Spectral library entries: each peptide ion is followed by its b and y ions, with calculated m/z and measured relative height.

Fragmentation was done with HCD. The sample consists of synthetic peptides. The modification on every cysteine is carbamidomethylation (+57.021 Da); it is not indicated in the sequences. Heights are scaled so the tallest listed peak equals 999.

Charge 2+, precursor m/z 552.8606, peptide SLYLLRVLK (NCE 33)
[147.113, 160] y1, [201.123, 320] b2, [260.197, 80] y2, [359.265, 30] y3, [364.187, 200] b3, [371.271, 30] y6++
[373.732, 60] b6++, [423.266, 10] b7++, [452.803, 420] y7++, [477.271, 30] b4, [509.345, 50] y8++, [515.366, 120] y4
[628.450, 420] y5, [741.535, 589] y6, [746.456, 100] b6, [845.524, 160] b7, [904.598, 999] y7, [958.608, 140] b8

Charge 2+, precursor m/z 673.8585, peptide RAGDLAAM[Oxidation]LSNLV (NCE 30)
[231.170, 250] y2, [328.180, 110] b7++, [345.213, 80] y3, [400.194, 200] b4, [401.697, 629] b8++, [458.239, 150] b9++
[501.755, 240] b10++, [513.278, 90] b5, [545.329, 130] y5, [584.315, 390] b6, [615.319, 999] b12++, [655.352, 440] b7
[802.388, 689] b8, [915.472, 290] b9, [1002.504, 250] b10, [1116.547, 579] b11

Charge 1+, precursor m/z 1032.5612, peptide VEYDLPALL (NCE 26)
[229.118, 70] b2, [245.186, 70] y2, [316.223, 10] y3, [392.182, 60] b3, [413.276, 999] y4, [507.209, 160] b4
[526.360, 70] y5, [620.293, 190] b5, [717.345, 40] b6, [788.383, 170] b7, [804.450, 10] y7, [901.467, 150] b8

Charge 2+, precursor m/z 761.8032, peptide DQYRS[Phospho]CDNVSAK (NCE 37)
[147.113, 899] y1, [218.150, 659] y2, [244.093, 330] b2, [305.182, 999] y3, [404.250, 190] y4, [518.293, 200] y5
[563.257, 190] b4, [704.290, 240] y11++, [1005.313, 220] b7, [1119.356, 410] b8, [1218.425, 100] b9

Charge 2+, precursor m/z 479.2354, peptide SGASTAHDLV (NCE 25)
[118.086, 390] y1, [145.061, 859] b2, [216.098, 619] b3, [231.170, 60] y2, [303.130, 140] b4, [328.174, 10] y6++
[346.197, 10] y3, [364.154, 200] b8++, [371.690, 50] y7++, [404.178, 20] b5, [407.209, 360] y8++, [420.696, 140] b9++
[435.719, 50] y9++, [483.256, 160] y4, [554.293, 210] y5, [612.274, 30] b7, [655.341, 400] y6, [727.301, 270] b8
[742.373, 999] y7, [813.410, 410] y8, [840.385, 549] b9, [870.432, 180] y9

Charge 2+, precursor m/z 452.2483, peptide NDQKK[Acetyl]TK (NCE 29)
[147.113, 559] y1, [230.077, 410] b2, [248.160, 410] y2, [337.713, 519] y5++, [358.136, 230] b3, [395.227, 999] y6++
[418.266, 749] y3, [546.361, 519] y4, [674.420, 360] y5, [757.384, 220] b6, [789.446, 310] y6